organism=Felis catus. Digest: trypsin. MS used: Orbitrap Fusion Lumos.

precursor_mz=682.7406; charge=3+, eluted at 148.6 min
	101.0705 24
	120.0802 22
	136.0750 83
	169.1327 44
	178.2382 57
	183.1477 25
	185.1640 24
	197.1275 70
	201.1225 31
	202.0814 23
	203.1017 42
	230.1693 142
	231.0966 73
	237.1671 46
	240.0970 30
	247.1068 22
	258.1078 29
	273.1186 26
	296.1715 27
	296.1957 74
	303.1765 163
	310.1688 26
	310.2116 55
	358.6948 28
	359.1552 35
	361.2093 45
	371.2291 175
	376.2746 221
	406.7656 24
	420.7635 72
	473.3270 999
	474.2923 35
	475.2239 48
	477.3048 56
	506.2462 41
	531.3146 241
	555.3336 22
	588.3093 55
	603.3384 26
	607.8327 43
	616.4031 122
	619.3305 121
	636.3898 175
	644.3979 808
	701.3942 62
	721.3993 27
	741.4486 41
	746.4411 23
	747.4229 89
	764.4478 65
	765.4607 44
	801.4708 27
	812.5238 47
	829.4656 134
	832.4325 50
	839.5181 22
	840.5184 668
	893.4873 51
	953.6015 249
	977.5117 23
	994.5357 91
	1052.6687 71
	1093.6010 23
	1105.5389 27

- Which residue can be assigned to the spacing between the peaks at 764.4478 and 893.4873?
  With a residue mass of 129.0426, glutamate (E) matches the gap of 129.0395.

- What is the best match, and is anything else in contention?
  (+229.16)-MLGIPVIVTEQYPK(+229.16)
ID confidence: 99%
Alternative assignments: none found

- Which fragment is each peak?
  - y1, 376.27
- y2, 473.33
- y2++, 237.17
- y3, 636.39
- y4, 764.45
- y5, 893.49
- y6, 994.54
- y7, 1093.60
- b1, 361.21
- b2, 474.29
- b3, 531.31
- b4, 644.40
- b5, 741.45
- b6, 840.52
- b7, 953.60
- b8, 1052.67
- y4-H2O, 746.44
- y4-NH3, 747.42
- y6-NH3, 977.51
- a4, 616.40
- a6, 812.52
- internal PV-CO, 169.13
- internal PV, 197.13
- internal VT, 201.12
- internal TE-CO, 203.10
- internal TE, 231.10
- internal EQ-H2O, 240.10
- internal EQ, 258.11
- internal IPV, 310.21
- internal TEQ, 359.16
- imm. Q, 101.07
- imm. Y, 136.08
- intact tag, 230.17
Further peaks fit a co-eluting peptide: (+229.16)-MELPIISNAM(+15.99)LIGDQR (3+, m/z 682.70): y2 303.18, y4 475.22, y5 588.31, b3 603.34, y6 701.39